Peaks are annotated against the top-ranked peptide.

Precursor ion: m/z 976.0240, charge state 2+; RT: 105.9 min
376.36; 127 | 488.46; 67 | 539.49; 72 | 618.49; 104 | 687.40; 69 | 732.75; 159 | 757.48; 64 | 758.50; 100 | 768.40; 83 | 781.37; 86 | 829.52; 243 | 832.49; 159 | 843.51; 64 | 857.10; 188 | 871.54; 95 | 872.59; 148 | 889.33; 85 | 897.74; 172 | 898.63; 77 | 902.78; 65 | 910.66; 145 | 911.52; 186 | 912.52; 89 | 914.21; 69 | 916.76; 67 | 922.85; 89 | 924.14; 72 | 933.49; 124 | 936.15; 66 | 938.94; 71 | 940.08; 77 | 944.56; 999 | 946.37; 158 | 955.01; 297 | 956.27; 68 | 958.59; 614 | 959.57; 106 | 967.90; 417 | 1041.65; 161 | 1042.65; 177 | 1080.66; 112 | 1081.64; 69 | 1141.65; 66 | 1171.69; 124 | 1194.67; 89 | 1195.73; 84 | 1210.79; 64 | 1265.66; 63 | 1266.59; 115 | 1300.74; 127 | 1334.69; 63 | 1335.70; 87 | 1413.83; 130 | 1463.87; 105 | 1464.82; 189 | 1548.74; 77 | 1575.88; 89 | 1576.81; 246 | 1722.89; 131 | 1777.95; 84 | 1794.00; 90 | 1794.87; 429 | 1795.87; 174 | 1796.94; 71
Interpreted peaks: 376.36: y1+, 539.49: y2+, 757.48: y4+, 781.37: b4+, 871.54: y5+, 910.66: b5+, 1041.65: y7+, 1080.66: b7+, 1081.64: b7+ isotope, 1194.67: b8+, 1195.73: b8+ isotope, 1265.66: b9+, 1575.88: b11+
Possible identities:
* MYK(tmt)EEGLNAFYK(tmt) (90%)
Calculated mass: 1950.0327 Da | Explained intensity: 14% | Bond coverage: 7 of 11 | Species: Mus musculus

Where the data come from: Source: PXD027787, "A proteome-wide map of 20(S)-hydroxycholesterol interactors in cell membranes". The sample derives from Mus musculus. Conditions of this sample: strain: NIH3T3; material: cell lysate; extract: biotinylated 20(S)-hydroxycholesterol probe pulldown; method: TMT6plex labelling, real-time search. The peptides come from proteins digested with trypsin. Fragmentation = CID. Fragment masses are of low resolution, good to about 0.5 m/z.